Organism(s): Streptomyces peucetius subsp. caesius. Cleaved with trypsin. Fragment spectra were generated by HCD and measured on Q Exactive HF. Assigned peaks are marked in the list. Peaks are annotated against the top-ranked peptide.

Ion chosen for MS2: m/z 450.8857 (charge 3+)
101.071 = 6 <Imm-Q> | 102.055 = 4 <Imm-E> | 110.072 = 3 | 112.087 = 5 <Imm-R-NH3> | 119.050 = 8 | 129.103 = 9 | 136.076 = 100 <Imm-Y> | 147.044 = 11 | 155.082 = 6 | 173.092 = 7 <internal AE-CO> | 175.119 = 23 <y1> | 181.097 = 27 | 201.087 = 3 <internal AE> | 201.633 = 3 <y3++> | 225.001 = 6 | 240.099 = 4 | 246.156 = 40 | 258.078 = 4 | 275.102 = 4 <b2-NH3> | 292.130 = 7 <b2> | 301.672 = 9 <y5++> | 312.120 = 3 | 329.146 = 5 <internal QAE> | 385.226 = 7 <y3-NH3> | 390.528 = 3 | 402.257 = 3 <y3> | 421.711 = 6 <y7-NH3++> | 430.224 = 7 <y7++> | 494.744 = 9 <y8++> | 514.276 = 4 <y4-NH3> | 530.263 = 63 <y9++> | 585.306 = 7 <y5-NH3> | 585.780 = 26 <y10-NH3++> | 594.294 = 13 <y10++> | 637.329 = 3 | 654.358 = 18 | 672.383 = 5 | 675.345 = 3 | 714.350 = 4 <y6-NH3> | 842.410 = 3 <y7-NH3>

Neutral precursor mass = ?
1349.635 Da, obtained as 3 × (m/z − 1.00728).

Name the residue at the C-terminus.
That is arginine (R).

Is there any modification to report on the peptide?
None to report.

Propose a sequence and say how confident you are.
YQAEQEAEARR (99%)

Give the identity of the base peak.
m/z 136.076, ion Imm-Y, the immonium ion of tyrosine.

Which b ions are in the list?
b2.